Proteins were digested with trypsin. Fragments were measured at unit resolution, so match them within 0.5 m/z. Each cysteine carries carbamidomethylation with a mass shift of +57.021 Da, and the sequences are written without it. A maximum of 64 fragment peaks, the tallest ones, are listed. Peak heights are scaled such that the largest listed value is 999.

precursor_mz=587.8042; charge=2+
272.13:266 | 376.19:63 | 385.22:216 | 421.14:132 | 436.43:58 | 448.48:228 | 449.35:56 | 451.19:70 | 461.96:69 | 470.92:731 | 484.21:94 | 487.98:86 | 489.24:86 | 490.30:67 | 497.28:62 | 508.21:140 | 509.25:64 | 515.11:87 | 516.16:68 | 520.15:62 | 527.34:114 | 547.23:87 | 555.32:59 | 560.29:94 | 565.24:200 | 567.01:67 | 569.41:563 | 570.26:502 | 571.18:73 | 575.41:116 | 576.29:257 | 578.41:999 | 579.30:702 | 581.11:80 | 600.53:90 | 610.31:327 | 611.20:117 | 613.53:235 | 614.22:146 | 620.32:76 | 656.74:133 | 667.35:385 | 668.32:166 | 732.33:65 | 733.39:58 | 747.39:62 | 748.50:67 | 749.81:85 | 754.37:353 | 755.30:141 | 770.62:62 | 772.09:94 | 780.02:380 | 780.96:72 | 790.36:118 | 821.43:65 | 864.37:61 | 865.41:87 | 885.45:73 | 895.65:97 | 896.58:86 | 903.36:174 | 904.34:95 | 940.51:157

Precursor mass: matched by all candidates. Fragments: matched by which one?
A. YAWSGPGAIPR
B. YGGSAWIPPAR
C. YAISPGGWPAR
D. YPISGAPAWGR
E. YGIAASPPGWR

It's A: YAWSGPGAIPR. Matched ions (b and y): 12 for A, 2 for B, 2 for C, 1 for D and 4 for E.

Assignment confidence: very strong, 99%
Annotated peaks: y2 at 272.13, y3 at 385.22, b3 at 421.14, y9^2 at 470.92, y10-18^2 at 497.28, b4 at 508.21, b4 iso1 at 509.25, b5-18 at 547.23, b5 at 565.24, p-18^2 at 578.41, y6 at 610.31, y6 iso1 at 611.20, y7 at 667.35, y7 iso1 at 668.32, y8 at 754.37, y8 iso1 at 755.30, b8 at 790.36, b9-18 at 885.45, b9 at 903.36, b9 iso1 at 904.34, y9 at 940.51